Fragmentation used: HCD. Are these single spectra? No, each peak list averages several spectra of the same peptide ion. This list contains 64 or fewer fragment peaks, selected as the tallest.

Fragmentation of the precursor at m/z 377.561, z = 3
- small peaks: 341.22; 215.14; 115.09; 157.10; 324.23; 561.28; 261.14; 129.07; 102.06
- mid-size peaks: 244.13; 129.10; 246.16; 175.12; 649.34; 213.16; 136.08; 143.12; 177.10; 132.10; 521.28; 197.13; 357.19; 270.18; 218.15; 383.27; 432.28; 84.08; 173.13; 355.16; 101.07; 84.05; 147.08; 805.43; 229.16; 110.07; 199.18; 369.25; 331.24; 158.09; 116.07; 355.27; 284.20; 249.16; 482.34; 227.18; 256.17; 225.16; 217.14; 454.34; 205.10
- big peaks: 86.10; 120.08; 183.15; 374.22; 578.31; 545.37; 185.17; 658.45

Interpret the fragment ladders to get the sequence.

Precursor at m/z 377.561 and 3+, hence neutral mass 1129.661 Da.

The y-ion series, read from the C-terminus, with a start of 19.018 (water plus a proton):
y1 175.12: +156.10 = R
y2 246.16: +71.04 = A
y3 374.22: +128.06 = Q
y4 521.28: +147.06 = F
y5 578.31: +57.03 = G
y6 649.34: +71.03 = A
y? 805.43: +156.09 = tentatively R, or G + V, order unknown
Going from the last y ion to the whole peptide (MH+): 325.24 = a gap, not read here

b series, read from the N-terminus, starting from a proton (1.007):
b2 213.16: +212.15 = tentatively L/I + V, order unknown
b4 383.27: +170.11 = tentatively A + V, or G + L/I, order unknown
b5 482.34: +99.07 = V

b 213.16 plus y 805.43 differs from the neutral mass plus two protons by 113.09 = L/I
b 383.27 plus y 805.43 differs from the neutral mass plus two protons by 57.02 = G

From these steps alone: {212.15}LGVAGFQAR. Each L may be isoleucine.

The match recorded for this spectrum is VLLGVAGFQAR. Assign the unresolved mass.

VL weighs 212.152, for the gap of 212.15.
Peptide mass: 1129.661 Da (calculated).

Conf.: 0.99
Matched peaks: y1 at 175.12 | y2 at 246.16 | y3 at 374.22 | y4 at 521.28 | y4++ at 261.14 | y5 at 578.31 | y6 at 649.34 | y8 at 805.43 | b2 at 213.16 | b4 at 383.27 | b5 at 482.34 | y1-NH3 at 158.09 | y3-NH3 at 357.19 | y5-NH3 at 561.28 | a2 at 185.17 | a4 at 355.27 | a5 at 454.34 | int. AG at 129.07 | int. GV-CO at 129.10 | int. GV at 157.10 | int. GF-CO at 177.10 | int. LL-CO at 199.18 | int. GF at 205.10 | int. LL at 227.18 | int. LGV at 270.18 | int. LLG at 284.20 | int. LGVA at 341.22 | imm. Q-NH3 at 84.05 | imm. L/I at 86.10 | imm. Q at 101.07 | imm. F at 120.08